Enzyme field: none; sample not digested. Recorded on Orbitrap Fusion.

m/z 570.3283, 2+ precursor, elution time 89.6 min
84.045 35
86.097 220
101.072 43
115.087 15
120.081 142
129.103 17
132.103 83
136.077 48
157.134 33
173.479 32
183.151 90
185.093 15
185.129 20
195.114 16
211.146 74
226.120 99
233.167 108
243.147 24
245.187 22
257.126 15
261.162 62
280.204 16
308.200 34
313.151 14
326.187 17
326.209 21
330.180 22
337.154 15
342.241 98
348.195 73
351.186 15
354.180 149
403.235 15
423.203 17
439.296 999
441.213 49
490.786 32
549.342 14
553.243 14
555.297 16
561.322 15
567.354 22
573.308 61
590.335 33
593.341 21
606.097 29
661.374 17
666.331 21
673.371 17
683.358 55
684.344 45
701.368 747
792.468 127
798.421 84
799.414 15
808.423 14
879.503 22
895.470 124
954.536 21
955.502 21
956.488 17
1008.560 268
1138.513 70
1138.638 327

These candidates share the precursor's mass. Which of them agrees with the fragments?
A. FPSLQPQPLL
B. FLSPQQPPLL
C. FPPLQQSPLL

B, FLSPQQPPLL. Matched b and y ions per candidate: 8 for A, 14 for B and 6 for C.

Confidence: 99%
Annotation: 84.045 [imm(Q-NH3)] | 86.097 [imm(L/I)] | 101.072 [imm(Q)] | 120.081 [imm(F)] | 132.103 [y1] | 183.151 [int(PL-CO)] | 185.093 [int(SP)] | 195.114 [int(PP)] | 211.146 [int(PL)] | 226.120 [int(PQ)] | 233.167 [a2] | 245.187 [y2] | 257.126 [int(QQ)] | 261.162 [b2] | 308.200 [int(PPL)] | 313.151 [int(SPQ)] | 330.180 [b3-H2O] | 342.241 [y3] | 348.195 [b3] | 354.180 [int(PQQ)] | 439.296 [y4] | 441.213 [int(SPQQ)] | 555.297 [b5-H2O] | 561.322 [prec-H2O^2] | 567.354 [y5] | 573.308 [b5] | 661.374 [int(PQQPPL)] | 673.371 [a6] | 683.358 [b6-H2O] | 684.344 [b6-NH3] | 701.368 [b6] | 792.468 [y7] | 798.421 [b7] | 879.503 [y8] | 895.470 [b8] | 1008.560 [b9]